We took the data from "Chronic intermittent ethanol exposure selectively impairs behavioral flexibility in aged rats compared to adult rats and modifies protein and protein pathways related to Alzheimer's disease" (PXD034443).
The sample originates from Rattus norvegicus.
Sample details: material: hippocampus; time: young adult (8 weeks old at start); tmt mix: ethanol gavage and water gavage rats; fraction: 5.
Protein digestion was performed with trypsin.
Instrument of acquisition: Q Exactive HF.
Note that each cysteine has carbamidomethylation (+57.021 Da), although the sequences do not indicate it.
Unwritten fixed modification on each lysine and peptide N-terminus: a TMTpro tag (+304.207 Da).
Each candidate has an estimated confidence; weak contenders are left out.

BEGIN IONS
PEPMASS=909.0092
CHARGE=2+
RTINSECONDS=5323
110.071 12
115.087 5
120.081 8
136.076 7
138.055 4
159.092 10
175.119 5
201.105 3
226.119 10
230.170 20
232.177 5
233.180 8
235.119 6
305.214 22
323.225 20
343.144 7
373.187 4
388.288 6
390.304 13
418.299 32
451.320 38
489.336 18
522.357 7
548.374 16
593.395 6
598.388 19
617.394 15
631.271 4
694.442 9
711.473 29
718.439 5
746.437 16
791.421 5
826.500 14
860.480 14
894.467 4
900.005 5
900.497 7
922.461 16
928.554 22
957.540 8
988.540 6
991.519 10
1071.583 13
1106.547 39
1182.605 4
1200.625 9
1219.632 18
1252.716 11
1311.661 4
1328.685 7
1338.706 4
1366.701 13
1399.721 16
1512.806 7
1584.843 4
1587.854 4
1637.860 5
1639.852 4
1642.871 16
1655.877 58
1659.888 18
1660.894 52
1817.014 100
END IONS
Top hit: LAQENMDLFK (confidence 99%)
PTMs: only the fixed ones
Chemical formula: C69[13C]14H135N15[15N]4O23S
Monoisotopic mass: 1816.0050 Da
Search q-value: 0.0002
Precursor neutral mass: 1816.004 Da
Assigned peaks: 451.32 -> y1, 598.39 -> y2, 711.47 -> y3, 826.50 -> y4, 957.54 -> y5, 1071.58 -> y6, 1200.63 -> y7, 1328.69 -> y8, 1399.72 -> y9, 418.30 -> b1, 489.34 -> b2, 617.39 -> b3, 746.44 -> b4, 860.48 -> b5, 991.52 -> b6, 1106.55 -> b7, 1219.63 -> b8, 1366.70 -> b9, 694.44 -> y3-NH3, 1182.61 -> y7-H2O, 1311.66 -> y8-NH3, 390.30 -> a1, 718.44 -> a4, 1338.71 -> a9, 900.01 -> prec-H2O++, 900.50 -> prec-NH3++, 1817.01 -> prec, 120.08 -> imm(F), 305.21 -> tag ion